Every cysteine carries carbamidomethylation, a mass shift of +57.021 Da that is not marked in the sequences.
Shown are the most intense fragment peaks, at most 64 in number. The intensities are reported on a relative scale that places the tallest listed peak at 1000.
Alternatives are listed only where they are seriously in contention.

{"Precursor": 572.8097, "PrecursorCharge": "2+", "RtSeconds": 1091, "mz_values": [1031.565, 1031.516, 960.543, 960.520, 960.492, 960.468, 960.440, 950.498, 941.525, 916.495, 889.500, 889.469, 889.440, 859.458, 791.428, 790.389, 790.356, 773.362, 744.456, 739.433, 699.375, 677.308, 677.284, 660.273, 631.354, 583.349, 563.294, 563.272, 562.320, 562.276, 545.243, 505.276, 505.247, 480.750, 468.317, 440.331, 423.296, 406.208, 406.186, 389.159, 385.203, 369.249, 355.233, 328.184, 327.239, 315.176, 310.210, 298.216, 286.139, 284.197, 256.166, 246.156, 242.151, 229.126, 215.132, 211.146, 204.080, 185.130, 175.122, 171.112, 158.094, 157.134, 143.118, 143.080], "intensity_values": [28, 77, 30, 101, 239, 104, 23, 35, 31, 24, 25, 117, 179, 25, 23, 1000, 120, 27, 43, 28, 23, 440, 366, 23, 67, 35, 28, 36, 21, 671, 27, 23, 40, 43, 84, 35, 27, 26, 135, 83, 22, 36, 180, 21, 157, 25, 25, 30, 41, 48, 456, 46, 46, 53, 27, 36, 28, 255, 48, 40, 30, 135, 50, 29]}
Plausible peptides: {"LAAVLDGVCAR": 0.99}
Molecular formula: C48H85N15O15S | Theoretical neutral mass: 1143.6070 Da | Intensity explained: 75% | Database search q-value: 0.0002 | Measured neutral mass: 1143.605 Da
Peak labels: int. AA (143.08), int. AV-CO (143.12), a2 (157.13), y1-NH3 (158.09), int. AV (171.11), y1 (175.12), b2 (185.13), y2-NH3 (229.13), int. AAV (242.15), y2 (246.16), b3 (256.17), int. AVL (284.20), int. LDG (286.14), a4 (327.24), int. VLD (328.18), b4 (355.23), int. VLDG (385.20), y3-NH3 (389.16), y3 (406.19), b5 (468.32), y9++ (480.75), y4 (505.25), y5-NH3 (545.24), y5 (562.28), y5 isotope (563.27), b6 (583.35), y6-NH3 (660.27), y6 (677.31), b8 (739.43), y7-NH3 (773.36), y7 (790.39), y8 (889.47), y9 (960.49), y10 (1031.52)

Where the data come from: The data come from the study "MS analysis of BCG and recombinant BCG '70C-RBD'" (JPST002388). Experimental condition: organism: Mycobacterium bovis BCG; medium: Sauton medium; extract: SDS-PAGE gel band, in-gel trypsin digest. Digestion was done with trypsin. Instrument = TripleTOF 5600.